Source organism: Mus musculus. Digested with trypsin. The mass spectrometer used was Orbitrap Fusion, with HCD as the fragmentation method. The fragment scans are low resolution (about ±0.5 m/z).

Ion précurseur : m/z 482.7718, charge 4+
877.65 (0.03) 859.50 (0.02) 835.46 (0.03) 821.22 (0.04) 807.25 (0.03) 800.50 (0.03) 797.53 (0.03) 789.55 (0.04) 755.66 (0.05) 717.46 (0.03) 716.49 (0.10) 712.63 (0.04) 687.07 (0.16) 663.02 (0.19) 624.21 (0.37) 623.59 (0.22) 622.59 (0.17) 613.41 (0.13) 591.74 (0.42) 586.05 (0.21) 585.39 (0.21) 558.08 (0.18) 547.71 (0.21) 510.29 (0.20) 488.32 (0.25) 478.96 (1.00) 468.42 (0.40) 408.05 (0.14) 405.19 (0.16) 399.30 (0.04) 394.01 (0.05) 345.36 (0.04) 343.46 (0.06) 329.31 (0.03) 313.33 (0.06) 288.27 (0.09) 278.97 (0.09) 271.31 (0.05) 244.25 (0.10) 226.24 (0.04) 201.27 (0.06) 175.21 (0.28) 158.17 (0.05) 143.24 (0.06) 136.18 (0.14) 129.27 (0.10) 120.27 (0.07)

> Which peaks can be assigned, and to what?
[(129.27, "a1"), (158.17, "y1-NH3"), (175.21, "y1"), (271.31, "y2-NH3"), (278.97, "b5^2"), (288.27, "y2"), (313.33, "b3"), (343.46, "b6^2"), (405.19, "b10^3"), (408.05, "b7^2"), (488.32, "y4"), (510.29, "b13^3 or y12^3"), (547.71, "b14^3"), (558.08, "y9^2"), (585.39, "b15^3 or y15-H2O^3"), (591.74, "y15^3"), (613.41, "y10-H2O^2"), (622.59, "y10^2"), (687.07, "y11^2"), (716.49, "y6"), (717.46, "y6 13C"), (797.53, "b7-NH3"), (821.22, "b14^2")]

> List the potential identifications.
1. RGVSREEIEREVSILR | 99%

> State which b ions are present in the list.
b3, b5, b6, b7, b10 and b14.